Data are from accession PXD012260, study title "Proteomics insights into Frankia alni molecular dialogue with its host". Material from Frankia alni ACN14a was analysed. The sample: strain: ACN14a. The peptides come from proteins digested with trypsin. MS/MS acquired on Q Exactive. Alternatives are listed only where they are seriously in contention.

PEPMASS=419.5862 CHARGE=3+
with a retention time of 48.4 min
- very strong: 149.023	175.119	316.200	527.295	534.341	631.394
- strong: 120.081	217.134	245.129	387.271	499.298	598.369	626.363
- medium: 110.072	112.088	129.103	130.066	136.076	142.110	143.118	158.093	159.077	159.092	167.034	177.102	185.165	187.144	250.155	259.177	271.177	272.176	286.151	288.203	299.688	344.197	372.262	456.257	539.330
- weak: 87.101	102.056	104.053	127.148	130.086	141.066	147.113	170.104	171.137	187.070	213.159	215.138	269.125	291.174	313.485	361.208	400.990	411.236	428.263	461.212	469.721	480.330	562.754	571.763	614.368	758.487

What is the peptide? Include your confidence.
ERGLAVPFVLR, firm, 99%

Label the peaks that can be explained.
102.056 is a1, 112.088 is imm. R-NH3, 120.081 is imm. F, 158.093 is y1-NH3, 175.119 is y1, 185.165 is int(VL-CO), 213.159 is int(VL), 217.134 is int(PF-CO), 245.129 is int(PF), 269.125 is b2-NH3, 271.177 is y2-NH3, 286.151 is b2, 288.203 is y2, 316.200 is y5^2, 344.197 is int(VPF), 387.271 is y3, 428.263 is a4, 456.257 is b4, 499.298 is a5, 527.295 is b5, 534.341 is y4, 598.369 is a6, 614.368 is y5-NH3, 626.363 is b6, 631.394 is y5